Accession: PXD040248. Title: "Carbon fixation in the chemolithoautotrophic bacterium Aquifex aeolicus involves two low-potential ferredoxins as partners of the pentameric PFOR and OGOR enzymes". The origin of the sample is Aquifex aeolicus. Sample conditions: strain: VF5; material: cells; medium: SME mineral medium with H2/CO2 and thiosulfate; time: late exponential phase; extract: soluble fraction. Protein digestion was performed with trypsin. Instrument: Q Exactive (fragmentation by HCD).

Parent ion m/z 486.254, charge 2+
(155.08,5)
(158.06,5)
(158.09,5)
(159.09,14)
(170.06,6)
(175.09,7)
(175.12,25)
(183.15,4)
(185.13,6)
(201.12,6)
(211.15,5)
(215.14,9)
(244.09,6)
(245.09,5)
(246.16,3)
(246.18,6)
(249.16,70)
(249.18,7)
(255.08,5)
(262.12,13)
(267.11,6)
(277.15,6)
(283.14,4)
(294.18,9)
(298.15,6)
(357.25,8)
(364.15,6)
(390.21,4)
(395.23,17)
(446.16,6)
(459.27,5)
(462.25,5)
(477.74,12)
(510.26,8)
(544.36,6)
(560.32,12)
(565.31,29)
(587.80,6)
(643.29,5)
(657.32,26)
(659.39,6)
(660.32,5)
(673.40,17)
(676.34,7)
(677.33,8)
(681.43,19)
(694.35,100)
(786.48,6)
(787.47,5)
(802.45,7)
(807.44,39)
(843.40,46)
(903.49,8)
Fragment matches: {"294.18": "y2 +FK", "395.23": "y3 +T", "510.26": "y4 +D", "657.32": "y5 +F", "843.40": "y6 +W", "462.25": "b3 +KWF", "277.15": "y2-NH3", "298.15": "b2-NH3", "660.32": "b5-H2O", "477.74": "parent-NH3^2", "364.15": "int. FDT", "159.09": "Imm-W"}
Assignment: KWFDTFK
Confidence in the match: 99%
Other contenders: none
Intensity explained: 24%
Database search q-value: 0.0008